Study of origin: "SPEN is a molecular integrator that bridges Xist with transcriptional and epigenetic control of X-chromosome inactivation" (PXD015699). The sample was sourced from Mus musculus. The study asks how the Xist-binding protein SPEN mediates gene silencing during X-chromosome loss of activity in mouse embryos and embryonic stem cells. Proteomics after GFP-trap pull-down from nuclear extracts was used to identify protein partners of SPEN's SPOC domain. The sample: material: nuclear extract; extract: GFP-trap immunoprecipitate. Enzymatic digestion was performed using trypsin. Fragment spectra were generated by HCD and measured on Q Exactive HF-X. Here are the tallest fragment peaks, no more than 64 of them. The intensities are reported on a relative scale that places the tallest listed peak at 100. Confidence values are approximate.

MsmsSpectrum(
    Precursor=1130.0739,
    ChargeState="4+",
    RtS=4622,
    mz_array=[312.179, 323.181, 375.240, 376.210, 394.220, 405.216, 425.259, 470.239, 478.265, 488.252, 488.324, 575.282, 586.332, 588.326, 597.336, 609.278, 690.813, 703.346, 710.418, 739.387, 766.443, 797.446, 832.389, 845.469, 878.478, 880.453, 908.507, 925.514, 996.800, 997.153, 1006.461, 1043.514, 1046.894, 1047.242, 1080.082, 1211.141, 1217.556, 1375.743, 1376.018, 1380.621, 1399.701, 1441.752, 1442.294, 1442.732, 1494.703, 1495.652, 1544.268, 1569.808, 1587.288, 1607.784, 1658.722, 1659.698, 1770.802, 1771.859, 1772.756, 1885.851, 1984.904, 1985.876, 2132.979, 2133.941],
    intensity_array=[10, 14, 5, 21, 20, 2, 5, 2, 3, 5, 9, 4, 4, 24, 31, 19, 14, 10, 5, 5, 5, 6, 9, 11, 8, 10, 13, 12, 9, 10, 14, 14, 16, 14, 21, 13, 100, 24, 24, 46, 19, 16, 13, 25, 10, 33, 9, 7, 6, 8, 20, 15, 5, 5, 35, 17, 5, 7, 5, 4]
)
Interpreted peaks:
ion	m/z
y2	312.179
y3	425.259
y4	588.326
y5	703.346
y6	832.389
y8	1006.461
y10	1217.556
y10^2	609.278
y11	1380.621
y11^2	690.813
y12	1495.652
y13	1658.722
y14	1772.756
y15	1885.851
y16	1984.904
y38^3	1441.752
b3	323.181
b4	394.220
b18^2	908.507
b21^2	1080.082
b4-H2O	376.210
internal VKF	375.240
internal KFVI	488.324
Call: HGKAPILIATDVASRGLDVEDVKFVINYDYPNSSEDYIHR
Reliability: good, 90%
Modifications: none
Formula: C202H310N54O64
Calculated mass: 4516.2663 Da
Mass error: +0.0 ppm
Explained intensity: 56%
Backbone bonds with an ion: 18 of 39
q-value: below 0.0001
Protein: Probable ATP-dependent RNA helicase DDX5 (Ddx5, Q61656)
Protein's organism: Mus musculus
Residues the ladder does not order: H1-G2, P5-D18, V19-D21, V22-F24, P31-N32, H39-R40